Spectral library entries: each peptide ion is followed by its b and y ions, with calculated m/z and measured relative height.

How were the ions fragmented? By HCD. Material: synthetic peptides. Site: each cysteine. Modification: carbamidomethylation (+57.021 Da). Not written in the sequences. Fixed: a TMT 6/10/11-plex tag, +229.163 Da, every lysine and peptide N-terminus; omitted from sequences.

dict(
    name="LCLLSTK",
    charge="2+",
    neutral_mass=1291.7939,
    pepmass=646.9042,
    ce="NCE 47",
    peaks=[
    (343.2543, 740, "b1"),
    (376.2757, 380, "y1"),
    (477.3234, 210, "y2"),
    (503.2849, 1000, "b2"),
    (564.3555, 320, "y3"),
    (616.3690, 370, "b3"),
    (677.4395, 140, "y4"),
    (729.4531, 170, "b4"),
    (790.5236, 40, "y5"),
    (816.4851, 70, "b5"),
    (950.5542, 40, "y6")
]
)

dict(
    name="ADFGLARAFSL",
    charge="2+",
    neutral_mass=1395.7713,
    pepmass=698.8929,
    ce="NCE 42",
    peaks=[
    (132.1019, 110, "y1"),
    (219.1339, 360, "y2"),
    (301.2073, 340, "b1"),
    (366.2024, 30, "y3"),
    (416.2343, 1000, "b2"),
    (480.7769, 290, "b7++"),
    (516.2954, 40, "b8++"),
    (563.3027, 130, "b3"),
    (589.8296, 50, "b9++"),
    (593.3406, 50, "y5"),
    (620.3242, 590, "b4"),
    (633.3456, 70, "b10++"),
    (664.3777, 60, "y6"),
    (733.4082, 500, "b5"),
    (777.4617, 30, "y7"),
    (804.4453, 180, "b6"),
    (834.4832, 80, "y8"),
    (981.5516, 510, "y9"),
    (1096.5786, 80, "y10")
]
)

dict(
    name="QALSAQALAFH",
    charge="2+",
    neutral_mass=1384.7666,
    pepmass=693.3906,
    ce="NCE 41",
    peaks=[
    (156.0768, 1000, "y1"),
    (303.1452, 190, "y2"),
    (358.2288, 150, "b1"),
    (374.1823, 40, "y3"),
    (429.2659, 210, "b2"),
    (487.2664, 10, "y4"),
    (542.3500, 260, "b3"),
    (629.3820, 280, "b4"),
    (700.4191, 210, "b5"),
    (828.4777, 330, "b6"),
    (899.5148, 310, "b7"),
    (1012.5989, 70, "b8"),
    (1083.6360, 40, "b9")
]
)

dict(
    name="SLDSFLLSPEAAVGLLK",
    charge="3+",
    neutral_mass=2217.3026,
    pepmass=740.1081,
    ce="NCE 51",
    peaks=[
    (317.2022, 200, "b1"),
    (376.2757, 660, "y1"),
    (430.2863, 140, "b2"),
    (489.3598, 360, "y2"),
    (545.3132, 1000, "b3"),
    (602.4438, 110, "y3"),
    (632.3453, 850, "b4"),
    (659.4653, 290, "y4"),
    (758.5338, 70, "y5"),
    (779.4137, 970, "b5"),
    (829.5709, 20, "y6"),
    (892.4977, 500, "b6"),
    (1005.5818, 100, "b7"),
    (1092.6139, 40, "b8")
]
)

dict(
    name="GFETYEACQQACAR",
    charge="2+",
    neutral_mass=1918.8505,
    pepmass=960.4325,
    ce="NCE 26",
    peaks=[
    (175.1190, 500, "y1"),
    (246.1561, 160, "y2"),
    (287.1917, 460, "b1"),
    (406.1867, 170, "y3"),
    (434.2601, 450, "b2"),
    (477.2238, 240, "y4"),
    (563.3027, 1000, "b3"),
    (605.2824, 190, "y5"),
    (664.3503, 600, "b4"),
    (733.3410, 200, "y6"),
    (827.4137, 460, "b5"),
    (893.3716, 330, "y7"),
    (956.4563, 930, "b6"),
    (964.4088, 820, "y8")
]
)

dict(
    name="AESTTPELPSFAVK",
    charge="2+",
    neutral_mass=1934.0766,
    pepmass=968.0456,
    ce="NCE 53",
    peaks=[
    (301.2073, 1000, "b1"),
    (376.2757, 420, "y1"),
    (430.2499, 920, "b2"),
    (475.3441, 130, "y2"),
    (517.2819, 520, "b3"),
    (546.3813, 60, "y3"),
    (618.3297, 260, "b4"),
    (693.4497, 20, "y4"),
    (719.3773, 150, "b5"),
    (780.4817, 10, "y5"),
    (877.5345, 20, "y6"),
    (945.4727, 60, "b7"),
    (1058.5568, 10, "b8")
]
)